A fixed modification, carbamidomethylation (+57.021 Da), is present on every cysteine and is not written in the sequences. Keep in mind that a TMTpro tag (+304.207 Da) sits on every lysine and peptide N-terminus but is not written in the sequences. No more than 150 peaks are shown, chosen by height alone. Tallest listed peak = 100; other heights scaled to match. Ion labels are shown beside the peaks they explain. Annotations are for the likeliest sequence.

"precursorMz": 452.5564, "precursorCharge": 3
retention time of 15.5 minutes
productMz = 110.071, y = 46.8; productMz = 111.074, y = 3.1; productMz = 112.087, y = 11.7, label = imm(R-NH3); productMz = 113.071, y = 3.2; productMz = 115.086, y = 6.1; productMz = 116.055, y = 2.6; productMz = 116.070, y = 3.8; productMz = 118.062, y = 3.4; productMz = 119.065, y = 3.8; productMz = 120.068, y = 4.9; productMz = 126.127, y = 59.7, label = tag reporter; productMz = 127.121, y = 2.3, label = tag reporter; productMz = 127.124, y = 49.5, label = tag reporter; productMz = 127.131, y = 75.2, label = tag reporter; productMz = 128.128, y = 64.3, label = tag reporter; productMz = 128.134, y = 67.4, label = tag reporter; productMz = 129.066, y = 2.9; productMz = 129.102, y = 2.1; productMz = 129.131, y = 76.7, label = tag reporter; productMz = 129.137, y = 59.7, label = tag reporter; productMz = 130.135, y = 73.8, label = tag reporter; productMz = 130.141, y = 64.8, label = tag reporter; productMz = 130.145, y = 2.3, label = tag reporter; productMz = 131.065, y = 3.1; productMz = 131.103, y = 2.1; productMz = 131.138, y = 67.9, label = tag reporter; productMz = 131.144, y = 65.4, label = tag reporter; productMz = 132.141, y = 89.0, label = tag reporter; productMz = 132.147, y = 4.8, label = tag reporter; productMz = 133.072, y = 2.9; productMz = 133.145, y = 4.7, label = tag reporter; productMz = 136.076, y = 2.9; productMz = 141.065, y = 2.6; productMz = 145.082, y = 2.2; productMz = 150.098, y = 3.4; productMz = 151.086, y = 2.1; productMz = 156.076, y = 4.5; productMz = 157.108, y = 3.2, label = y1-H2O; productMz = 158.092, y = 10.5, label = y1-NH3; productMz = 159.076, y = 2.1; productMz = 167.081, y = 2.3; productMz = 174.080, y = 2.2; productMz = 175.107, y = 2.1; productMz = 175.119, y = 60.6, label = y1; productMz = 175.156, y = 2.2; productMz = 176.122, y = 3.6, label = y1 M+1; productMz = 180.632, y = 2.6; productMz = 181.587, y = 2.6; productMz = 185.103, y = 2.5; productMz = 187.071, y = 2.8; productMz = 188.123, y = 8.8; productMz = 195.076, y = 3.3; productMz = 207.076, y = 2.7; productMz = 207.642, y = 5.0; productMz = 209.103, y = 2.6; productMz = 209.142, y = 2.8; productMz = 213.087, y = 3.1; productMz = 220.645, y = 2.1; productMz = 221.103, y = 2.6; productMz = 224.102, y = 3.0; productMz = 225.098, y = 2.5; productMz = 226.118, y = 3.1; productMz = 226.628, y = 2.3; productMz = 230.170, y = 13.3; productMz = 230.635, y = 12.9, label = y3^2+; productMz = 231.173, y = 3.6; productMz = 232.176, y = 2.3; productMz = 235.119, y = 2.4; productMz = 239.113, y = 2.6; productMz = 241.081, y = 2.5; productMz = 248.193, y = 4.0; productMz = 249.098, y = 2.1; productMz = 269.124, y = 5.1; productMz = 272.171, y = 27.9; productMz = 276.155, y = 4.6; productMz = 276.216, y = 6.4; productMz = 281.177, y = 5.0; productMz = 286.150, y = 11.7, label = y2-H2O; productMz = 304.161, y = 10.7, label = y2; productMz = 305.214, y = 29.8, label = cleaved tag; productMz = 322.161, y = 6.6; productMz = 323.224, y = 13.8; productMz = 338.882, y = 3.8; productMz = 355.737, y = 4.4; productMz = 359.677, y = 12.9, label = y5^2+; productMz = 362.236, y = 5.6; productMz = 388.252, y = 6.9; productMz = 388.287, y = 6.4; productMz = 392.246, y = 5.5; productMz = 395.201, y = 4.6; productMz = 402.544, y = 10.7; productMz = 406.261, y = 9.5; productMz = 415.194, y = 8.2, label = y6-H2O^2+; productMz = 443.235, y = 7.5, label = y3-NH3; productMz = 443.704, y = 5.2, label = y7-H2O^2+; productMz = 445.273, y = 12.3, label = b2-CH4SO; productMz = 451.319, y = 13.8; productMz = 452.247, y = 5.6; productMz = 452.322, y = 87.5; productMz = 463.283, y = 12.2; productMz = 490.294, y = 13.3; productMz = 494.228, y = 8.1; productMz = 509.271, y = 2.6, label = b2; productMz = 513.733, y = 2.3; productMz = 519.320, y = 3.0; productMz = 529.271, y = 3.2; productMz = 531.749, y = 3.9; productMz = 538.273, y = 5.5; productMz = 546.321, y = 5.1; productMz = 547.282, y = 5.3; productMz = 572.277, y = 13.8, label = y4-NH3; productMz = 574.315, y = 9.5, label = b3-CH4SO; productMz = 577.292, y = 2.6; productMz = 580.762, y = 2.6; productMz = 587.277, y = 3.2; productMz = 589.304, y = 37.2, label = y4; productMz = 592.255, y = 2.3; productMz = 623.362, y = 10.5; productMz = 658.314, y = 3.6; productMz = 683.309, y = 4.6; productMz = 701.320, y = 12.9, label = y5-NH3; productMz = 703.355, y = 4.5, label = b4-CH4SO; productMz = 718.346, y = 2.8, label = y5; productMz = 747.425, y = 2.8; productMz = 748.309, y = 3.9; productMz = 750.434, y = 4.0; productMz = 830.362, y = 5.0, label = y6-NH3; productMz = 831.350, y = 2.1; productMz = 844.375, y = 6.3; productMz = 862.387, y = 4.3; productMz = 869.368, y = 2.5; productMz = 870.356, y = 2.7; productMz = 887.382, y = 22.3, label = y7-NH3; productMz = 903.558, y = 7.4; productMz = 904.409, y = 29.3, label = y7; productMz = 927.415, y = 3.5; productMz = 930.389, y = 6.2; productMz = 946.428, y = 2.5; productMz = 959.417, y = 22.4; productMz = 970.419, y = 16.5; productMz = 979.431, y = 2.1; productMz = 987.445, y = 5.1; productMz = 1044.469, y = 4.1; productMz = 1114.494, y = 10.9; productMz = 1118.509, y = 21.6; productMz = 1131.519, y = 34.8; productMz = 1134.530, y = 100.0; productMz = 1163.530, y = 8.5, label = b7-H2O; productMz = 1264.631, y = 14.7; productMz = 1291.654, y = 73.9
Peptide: M(ox)GEEERER
Assignment confidence: 0.99
Modifications: oxidation on M1 | Formula: C47[13C]7H91N15[15N]2O21S | Calculated monoisotopic mass: 1354.6472 Da | Intensity explained: 57% | Protein's organism: Mus musculus | Stretches of unproven order: none

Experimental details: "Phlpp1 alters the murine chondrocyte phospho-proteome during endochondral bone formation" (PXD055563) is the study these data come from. The sample was sourced from Mus musculus. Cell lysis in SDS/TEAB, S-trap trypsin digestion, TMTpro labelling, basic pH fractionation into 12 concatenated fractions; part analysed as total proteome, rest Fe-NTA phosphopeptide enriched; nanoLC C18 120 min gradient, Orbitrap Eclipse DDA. The sample: material: chondrocytes; extract: total protein (unenriched); fraction: 03. The protease here was trypsin.